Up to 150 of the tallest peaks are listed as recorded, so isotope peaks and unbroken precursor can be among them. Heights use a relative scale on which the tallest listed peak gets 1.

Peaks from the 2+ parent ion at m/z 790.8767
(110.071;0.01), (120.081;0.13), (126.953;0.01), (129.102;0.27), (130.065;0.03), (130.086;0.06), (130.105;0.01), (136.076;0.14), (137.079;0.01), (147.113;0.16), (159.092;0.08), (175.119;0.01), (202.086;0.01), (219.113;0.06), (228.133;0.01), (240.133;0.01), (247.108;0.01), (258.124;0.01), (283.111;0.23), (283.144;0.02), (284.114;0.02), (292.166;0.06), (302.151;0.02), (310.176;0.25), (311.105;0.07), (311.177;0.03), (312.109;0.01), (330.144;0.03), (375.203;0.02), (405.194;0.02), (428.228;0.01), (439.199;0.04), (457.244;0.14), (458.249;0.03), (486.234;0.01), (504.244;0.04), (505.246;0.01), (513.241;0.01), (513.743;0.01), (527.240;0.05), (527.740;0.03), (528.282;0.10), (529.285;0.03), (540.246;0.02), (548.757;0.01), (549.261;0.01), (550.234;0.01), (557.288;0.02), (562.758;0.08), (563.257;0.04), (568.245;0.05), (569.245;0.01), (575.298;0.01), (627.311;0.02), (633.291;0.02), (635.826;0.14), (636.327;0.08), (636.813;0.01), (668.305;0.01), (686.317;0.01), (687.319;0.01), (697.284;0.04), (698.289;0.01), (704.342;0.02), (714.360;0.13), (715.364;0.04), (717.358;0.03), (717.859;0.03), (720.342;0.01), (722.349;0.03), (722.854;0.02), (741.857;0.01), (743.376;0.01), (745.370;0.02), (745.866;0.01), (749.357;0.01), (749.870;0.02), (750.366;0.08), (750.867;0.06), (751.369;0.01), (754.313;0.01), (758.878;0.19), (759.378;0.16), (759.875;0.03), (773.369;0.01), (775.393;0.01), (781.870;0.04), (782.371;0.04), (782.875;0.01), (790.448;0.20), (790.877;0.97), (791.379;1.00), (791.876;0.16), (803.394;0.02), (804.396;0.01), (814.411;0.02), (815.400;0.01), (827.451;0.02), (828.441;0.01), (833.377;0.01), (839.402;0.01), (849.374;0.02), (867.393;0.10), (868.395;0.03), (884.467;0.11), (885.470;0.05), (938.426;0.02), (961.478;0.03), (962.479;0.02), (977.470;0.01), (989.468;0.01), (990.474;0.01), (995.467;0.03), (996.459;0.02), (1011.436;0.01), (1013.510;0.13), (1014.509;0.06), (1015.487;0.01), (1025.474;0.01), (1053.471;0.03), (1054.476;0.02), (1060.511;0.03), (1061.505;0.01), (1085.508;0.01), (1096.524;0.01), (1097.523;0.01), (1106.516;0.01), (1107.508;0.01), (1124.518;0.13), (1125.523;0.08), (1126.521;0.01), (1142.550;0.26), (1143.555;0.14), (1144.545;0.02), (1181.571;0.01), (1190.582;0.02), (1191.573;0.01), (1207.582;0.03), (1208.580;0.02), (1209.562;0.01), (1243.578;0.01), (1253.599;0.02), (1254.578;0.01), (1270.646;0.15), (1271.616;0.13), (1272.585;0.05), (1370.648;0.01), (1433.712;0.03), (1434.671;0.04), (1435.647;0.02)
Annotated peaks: y1 = 147.113, y2 = 310.176, y3 = 457.244, y4 = 528.282, y5 = 714.360, y6 = 827.451, y7 = 884.467, y8 = 1013.510, y9 = 1142.550, y10 = 1270.646, y10(2+) = 635.826, y11 = 1433.712, y11(2+) = 717.358, b2 = 311.105, b3 = 439.199, b4 = 568.245, b5 = 697.284, b6 = 754.313, b7 = 867.393, b8 = 1053.471, b8(2+) = 527.240, b9 = 1124.518, b9(2+) = 562.758, y1-H2O = 129.102, y1-NH3 = 130.086, y2-H2O = 292.166, y10-NH3(2+) = 627.311, b2-CH4SO = 247.108, b3-CH4SO = 375.203, b4-CH4SO = 504.244, b4-H2O = 550.234, b5-CH4SO = 633.291, b7-CH4SO = 803.394, b7-H2O = 849.374, b8-CH4SO = 989.468, b9-CH4SO = 1060.511, b10-CH4SO = 1207.582, b11-CH4SO = 1370.648, a2 = 283.111, a4 = 540.246, a7 = 839.402, a8 = 1025.474, p-CH4SO(2+) = 758.878, p-H2O(2+) = 781.870, p(2+) = 790.877, AF internal = 219.113, WA internal = 258.124, WAF internal = 405.194, GIWA internal = 428.228, EGIW internal = 486.234, imm. F = 120.081, imm. Y = 136.076, imm. W = 159.092, y1-H2O+i = 130.105, imm. Y+i = 137.079, a2+i = 284.114, y2+i = 311.177, b2+i = 312.109, y3+i = 458.249, b4-CH4SO+i = 505.246, b8(2+)+i = 527.740, y4+i = 529.285, b9(2+)+i = 563.257, b4+i = 569.245, y10(2+)+i = 636.327, b5+i = 698.289, y5+i = 715.364, y11(2+)+i = 717.859, p-CH4SO(2+)+i = 759.378, p-CH4SO(2+)+2i = 759.875, p-H2O(2+)+i = 782.371, p-H2O(2+)+2i = 782.875, p(2+)+i = 791.379, p(2+)+2i = 791.876, b7-CH4SO+i = 804.396, b7+i = 868.395, y7+i = 885.470, b8-CH4SO+i = 990.474, y8+i = 1014.509, b8+i = 1054.476, b9-CH4SO+i = 1061.505, b9+i = 1125.523, b9+2i = 1126.521, y9+i = 1143.555, b10-CH4SO+i = 1208.580
Best candidate: M(ox)YKEEGIWAFYK - confident
Molecular formula: C76H105N15O20S | Theoretical neutral mass: 1579.7381 Da | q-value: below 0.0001

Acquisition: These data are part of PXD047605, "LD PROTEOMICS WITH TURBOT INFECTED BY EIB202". Origin (species): Scophthalmus maximus. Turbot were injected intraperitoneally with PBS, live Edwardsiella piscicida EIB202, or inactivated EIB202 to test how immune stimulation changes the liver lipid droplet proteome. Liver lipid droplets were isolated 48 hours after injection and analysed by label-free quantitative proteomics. Liver homogenised in sucrose buffer, lipid droplets purified by ultracentrifugation and washing, proteins extracted; 4D label-free LC-MS/MS on Q Exactive HF. Sample details: material: liver lipid droplets; time: 48 hours post-injection; treatment: PBS injection (control). The proteins had been digested by trypsin. Instrument = Q Exactive HF; fragmentation = HCD.